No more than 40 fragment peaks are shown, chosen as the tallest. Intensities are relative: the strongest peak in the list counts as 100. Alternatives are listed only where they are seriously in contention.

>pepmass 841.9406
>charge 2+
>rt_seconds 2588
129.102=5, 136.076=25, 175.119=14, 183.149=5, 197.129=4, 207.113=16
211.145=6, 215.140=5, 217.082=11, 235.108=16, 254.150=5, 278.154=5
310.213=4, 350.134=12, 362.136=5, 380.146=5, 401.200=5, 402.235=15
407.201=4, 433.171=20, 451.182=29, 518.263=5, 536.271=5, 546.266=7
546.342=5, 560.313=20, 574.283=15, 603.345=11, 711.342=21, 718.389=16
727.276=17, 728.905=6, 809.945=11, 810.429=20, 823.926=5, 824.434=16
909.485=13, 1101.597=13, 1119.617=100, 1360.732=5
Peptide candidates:
1. AYDTLPIVVHGN[+0.9840]GPTK (0.99)
PTMs: deamidation on N12; Molecular formula: C76H119N19O24; Calculated monoisotopic mass: 1681.8675 Da; Precursor error: -0.5 ppm; From protein: Multifunctional procollagen lysine hydroxylase and glycosyltransferase LH3 (PLOD3, O60568)
What each peak is: y1-H2O+ (129.102); immonium Y (136.076); int LP-CO (183.149); int TL-H2O (197.129); a2+ (207.113); int LP (211.145); int TL (215.140); int DT (217.082); b2+ (235.108); int PIV (310.213); b3+ (350.134); int YDT-H2O (362.136); int YDT (380.146); y4+ (402.235); b4-H2O+ (433.171); b4+ (451.182); int PIVVH (546.342); y11++ (560.313); y6+ (574.283); y7+ (711.342); y9+ (909.485); y11-H2O+ (1101.597); y11+ (1119.617)

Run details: Derived from Homo sapiens. Ion dissociation was performed by HCD.